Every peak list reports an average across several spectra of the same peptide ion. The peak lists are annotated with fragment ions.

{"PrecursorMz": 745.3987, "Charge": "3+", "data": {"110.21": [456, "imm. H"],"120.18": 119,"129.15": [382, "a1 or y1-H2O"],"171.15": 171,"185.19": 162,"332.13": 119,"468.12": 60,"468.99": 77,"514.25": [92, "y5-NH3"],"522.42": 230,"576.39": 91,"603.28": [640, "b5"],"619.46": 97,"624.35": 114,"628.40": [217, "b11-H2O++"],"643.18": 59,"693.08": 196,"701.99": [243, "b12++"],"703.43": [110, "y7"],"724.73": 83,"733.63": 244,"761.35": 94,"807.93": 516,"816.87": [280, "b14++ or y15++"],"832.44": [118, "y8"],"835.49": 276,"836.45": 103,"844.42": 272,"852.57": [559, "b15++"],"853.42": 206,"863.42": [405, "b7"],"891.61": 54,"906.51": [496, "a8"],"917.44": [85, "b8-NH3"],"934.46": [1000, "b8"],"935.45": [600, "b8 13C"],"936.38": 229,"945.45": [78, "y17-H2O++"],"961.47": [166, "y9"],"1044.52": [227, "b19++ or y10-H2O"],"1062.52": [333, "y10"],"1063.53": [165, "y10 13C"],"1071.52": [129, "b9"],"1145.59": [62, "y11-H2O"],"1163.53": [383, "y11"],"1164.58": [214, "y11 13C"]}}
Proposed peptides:
  RLGYIPYAHTTEETAIASLK: confident, 99%
Elemental formula: C101H160N26O31; Calculated monoisotopic mass: 2233.1743 Da

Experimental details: Organism of origin: Zea mays. The experiment used HCD for fragmentation. Low-resolution MS/MS; allow 0.5 m/z on fragment masses.